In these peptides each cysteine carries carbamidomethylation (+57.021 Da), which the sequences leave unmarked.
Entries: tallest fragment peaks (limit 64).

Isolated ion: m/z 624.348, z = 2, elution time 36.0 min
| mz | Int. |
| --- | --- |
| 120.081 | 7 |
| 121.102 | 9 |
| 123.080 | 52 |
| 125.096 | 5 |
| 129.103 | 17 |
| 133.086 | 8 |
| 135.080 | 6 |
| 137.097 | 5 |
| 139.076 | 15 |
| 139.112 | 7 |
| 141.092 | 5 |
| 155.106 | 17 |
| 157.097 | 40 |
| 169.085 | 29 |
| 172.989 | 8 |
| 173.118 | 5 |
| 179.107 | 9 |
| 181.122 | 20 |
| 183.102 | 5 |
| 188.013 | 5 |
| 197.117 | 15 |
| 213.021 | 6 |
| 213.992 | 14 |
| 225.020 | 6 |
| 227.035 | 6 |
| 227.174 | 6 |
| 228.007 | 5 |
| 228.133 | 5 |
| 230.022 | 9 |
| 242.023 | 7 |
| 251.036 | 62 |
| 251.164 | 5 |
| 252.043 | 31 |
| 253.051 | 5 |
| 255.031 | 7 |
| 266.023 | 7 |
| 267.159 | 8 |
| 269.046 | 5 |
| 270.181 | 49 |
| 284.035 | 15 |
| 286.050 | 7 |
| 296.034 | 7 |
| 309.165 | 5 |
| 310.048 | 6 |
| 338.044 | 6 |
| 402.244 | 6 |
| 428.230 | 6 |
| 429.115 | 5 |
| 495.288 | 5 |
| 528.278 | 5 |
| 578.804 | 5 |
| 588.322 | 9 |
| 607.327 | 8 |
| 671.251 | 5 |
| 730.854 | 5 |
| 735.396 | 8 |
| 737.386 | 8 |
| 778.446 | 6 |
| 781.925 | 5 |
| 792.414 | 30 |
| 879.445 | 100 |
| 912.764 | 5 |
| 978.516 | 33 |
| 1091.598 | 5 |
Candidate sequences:
* (carb)-LLVSGFWGVAR (99%)
PTMs: carbamylation on the N-terminus | Formula: C59H90N16O14 | Calculated mass: 1246.6822 Da | Intensity explained: 37% | Cleavages seen: 7 of 10 | Species: Homo sapiens | Measured neutral mass: 1246.681 Da
Annotation: y8 = 879.445; b2 = 270.181; b1 = 157.097; y9 = 978.516; y7 = 792.414; a1 = 129.103; y5 = 588.322; y6 = 735.396; immonium F = 120.081; y4 = 402.244; y10 = 1091.598; b5-H2O = 495.288; GVA internal = 228.133

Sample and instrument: Biological source: Homo sapiens. The sample: run type: fraction series; strain: HEK293; material: cells; fraction: 08. The enzyme used for digestion was trypsin. For these spectra the fragmentation method was HCD.